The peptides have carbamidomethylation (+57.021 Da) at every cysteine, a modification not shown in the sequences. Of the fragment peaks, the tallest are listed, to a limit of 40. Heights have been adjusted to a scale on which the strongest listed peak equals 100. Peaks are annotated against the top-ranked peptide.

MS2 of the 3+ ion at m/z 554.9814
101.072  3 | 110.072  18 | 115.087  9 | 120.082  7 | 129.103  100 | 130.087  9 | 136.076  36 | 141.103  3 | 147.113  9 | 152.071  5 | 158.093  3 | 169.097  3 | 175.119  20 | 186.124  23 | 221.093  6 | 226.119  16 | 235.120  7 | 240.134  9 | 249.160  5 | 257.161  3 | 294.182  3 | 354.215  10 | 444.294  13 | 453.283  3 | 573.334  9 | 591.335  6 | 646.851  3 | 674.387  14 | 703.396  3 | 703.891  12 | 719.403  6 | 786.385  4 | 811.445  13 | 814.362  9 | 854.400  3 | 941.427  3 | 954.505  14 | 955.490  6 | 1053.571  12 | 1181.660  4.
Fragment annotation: 175.119 -> y1, 444.294 -> y4, 573.334 -> y5, 674.387 -> y6, 811.445 -> y7, 954.505 -> y8, 1053.571 -> y9, 1181.660 -> y10, 591.335 -> y10^2, 703.891 -> y12^2, 257.161 -> b3, 354.215 -> b4, 158.093 -> y1-NH3, 646.851 -> y11-NH3^2, 240.134 -> b3-NH3, 169.097 -> b4-NH3^2, 101.072 -> a2, 453.283 -> internal-PQKV, 110.072 -> immonium H
Putative peptide: AGKPQKVE[Methyl]HTEGVLR
P(correct): 0.90
Next best: none found
Chemical formula: C72H123N23O22 | Precursor error: +0.6 ppm | Intensity explained: 39% | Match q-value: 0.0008 | Protein match: ATP citrate synthase (NCU06783, V5IN52) | Location: 108-122 | Neutral mass: 1661.922 Da | Residues whose order the peaks leave open: A1-K3, G12-L14

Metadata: The sample was prepared from Neurospora crassa. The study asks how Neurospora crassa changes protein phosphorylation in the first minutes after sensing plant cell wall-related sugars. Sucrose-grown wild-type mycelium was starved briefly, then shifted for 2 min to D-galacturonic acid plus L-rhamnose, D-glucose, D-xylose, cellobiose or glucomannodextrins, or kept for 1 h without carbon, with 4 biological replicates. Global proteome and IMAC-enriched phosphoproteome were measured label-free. Sample details: strain: FGSC 2489; genotype: wild type; medium: Vogel's salts, pre-grown on 2% sucrose; treatment: cellobiose; dose: 0.5%; time: 2 minute. Digestion protease: trypsin. Note that the instrument was Q Exactive.